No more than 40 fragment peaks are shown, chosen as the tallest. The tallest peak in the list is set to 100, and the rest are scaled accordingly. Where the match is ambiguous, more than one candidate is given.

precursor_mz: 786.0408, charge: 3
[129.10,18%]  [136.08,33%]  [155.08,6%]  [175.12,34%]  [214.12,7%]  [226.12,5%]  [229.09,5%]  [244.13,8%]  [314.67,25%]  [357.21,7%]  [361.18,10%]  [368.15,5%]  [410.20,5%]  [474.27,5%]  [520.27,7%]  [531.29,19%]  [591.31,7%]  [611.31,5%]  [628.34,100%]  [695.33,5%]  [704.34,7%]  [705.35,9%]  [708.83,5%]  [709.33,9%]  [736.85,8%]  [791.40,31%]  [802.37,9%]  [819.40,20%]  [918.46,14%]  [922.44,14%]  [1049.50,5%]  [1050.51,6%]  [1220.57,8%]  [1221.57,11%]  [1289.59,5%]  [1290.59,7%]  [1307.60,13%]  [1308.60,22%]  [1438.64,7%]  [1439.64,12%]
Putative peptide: KDLYANNVMSGGTT(-18.01)MYPGIADR
Assignment confidence: 40%
Lower-ranked matches: KDLYANNVMSGGT(-18.01)TMYPGIADR 40%
The site of the modification is ambiguous.
Species: Mus musculus; Precursor neutral mass: 2355.101 Da
Ions assigned for the first candidate: 175.12 (y1 +R), 361.18 (y3 +AD), 474.27 (y4 +I), 531.29 (y5 +G), 628.34 (y6 +P), 314.67 (y6++), 791.40 (y7 +Y), 922.44 (y8 +M), 1220.57 (y12), 1307.60 (y13 +S), 1438.64 (y14 +M), 244.13 (b2 +KD), 357.21 (b3 +L), 520.27 (b4 +Y), 591.31 (b5 +A), 705.35 (b6 +N), 819.40 (b7 +N), 410.20 (b7++), 918.46 (b8 +V), 1049.50 (b9 +M), 611.31 (y6-NH3), 1289.59 (y13-H2O), 226.12 (b2-H2O), 802.37 (b7-NH3), 708.83 (b14-H2O++), 155.08 (internal PG), 214.12 (internal NV), 229.09 (internal NN), 136.08 (immonium Y), 1050.51 (b9 M+1), 1221.57 (y12 M+1), 1290.59 (y13-H2O M+1), 1439.64 (y14 M+1)

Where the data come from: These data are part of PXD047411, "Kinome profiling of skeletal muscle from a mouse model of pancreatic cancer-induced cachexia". The biological source of the sample is Mus musculus. Recorded for this sample: strain: C57BL/6J; material: quadriceps muscle; extract: multiplexed kinase inhibitor bead enrichment. The digestion used trypsin. Fragment spectra were generated by HCD and measured on Q Exactive HF.